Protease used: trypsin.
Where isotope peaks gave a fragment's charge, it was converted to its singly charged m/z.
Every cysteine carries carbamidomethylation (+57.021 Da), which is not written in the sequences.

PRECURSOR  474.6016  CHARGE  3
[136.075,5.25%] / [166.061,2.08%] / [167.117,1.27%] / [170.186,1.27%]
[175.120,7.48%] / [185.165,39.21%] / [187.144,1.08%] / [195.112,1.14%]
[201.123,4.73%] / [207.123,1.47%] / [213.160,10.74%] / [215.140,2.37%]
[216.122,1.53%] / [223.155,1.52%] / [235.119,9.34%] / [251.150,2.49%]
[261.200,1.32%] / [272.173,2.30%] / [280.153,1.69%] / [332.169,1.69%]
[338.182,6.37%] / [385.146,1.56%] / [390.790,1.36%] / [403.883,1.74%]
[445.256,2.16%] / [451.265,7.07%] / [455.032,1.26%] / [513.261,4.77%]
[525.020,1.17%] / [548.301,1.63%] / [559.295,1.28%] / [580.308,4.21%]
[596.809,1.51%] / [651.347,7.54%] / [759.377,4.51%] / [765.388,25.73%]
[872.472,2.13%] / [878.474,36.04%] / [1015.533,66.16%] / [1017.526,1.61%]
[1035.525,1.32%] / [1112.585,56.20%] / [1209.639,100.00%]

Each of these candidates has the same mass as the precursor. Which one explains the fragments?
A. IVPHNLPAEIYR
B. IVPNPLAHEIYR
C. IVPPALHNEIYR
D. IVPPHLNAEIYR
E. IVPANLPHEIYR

(D)
A count of matched b and y ions gives 8 for A, 7 for B, 8 for C, 11 for D and 7 for E.

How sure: 99%
Peak annotations: 1209.639 -> y_10+, 1015.533 -> y_8+, 1112.585 -> y_9+, 185.165 -> a_2+, 878.474 -> y_7+, 765.388 -> y_6+, 213.160 -> b_2+, 235.119 -> PH internal, 651.347 -> y_5+, 175.120 -> y_1+, 451.265 -> y_3+, 338.182 -> y_2+, 136.075 -> Imm-Y, 580.308 -> y_4+, 251.150 -> HL internal, 445.256 -> PPHL internal, 403.883 -> y_10+++, 332.169 -> PPH internal, 223.155 -> HL-CO internal, 596.809 -> y_10-NH3++, 207.123 -> PH-CO internal, 167.117 -> PP-CO internal, 195.112 -> PP internal